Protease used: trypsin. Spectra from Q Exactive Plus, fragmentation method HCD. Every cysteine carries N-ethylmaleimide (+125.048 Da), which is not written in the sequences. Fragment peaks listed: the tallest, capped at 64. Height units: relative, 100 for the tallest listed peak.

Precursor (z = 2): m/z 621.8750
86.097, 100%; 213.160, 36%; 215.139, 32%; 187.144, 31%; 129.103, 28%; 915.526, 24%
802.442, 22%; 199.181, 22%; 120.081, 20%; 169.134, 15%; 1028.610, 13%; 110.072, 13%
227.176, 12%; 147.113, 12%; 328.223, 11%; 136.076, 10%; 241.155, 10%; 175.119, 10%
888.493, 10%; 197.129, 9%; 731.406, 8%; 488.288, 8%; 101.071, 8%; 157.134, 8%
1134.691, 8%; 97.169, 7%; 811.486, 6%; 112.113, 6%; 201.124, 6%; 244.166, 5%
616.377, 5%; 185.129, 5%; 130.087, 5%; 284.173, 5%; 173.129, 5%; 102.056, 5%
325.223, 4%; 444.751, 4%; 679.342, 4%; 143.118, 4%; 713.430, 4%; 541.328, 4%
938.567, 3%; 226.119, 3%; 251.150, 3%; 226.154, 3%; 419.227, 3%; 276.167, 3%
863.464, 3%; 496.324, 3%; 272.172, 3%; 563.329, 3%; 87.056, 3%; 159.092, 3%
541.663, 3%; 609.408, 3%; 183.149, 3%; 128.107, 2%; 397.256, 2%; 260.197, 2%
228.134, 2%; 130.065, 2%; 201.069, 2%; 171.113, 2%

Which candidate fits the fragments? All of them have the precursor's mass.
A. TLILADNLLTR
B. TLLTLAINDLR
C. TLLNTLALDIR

The answer is A, TLILADNLLTR. Matches (b and y ions) = 9 for A, 5 for B and 5 for C.

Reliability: very high
Peak identities: 86.097 (imm. L/I), 87.056 (imm. N), 157.134 (internal LA-CO), 175.119 (y1), 185.129 (internal LA), 187.144 (a2), 197.129 (b2-H2O), 199.181 (internal LI-CO), 215.139 (b2), 227.176 (internal LI), 228.134 (internal NL), 276.167 (y2), 328.223 (b3), 616.377 (y5), 731.406 (y6), 802.442 (y7), 915.526 (y8), 1028.610 (y9)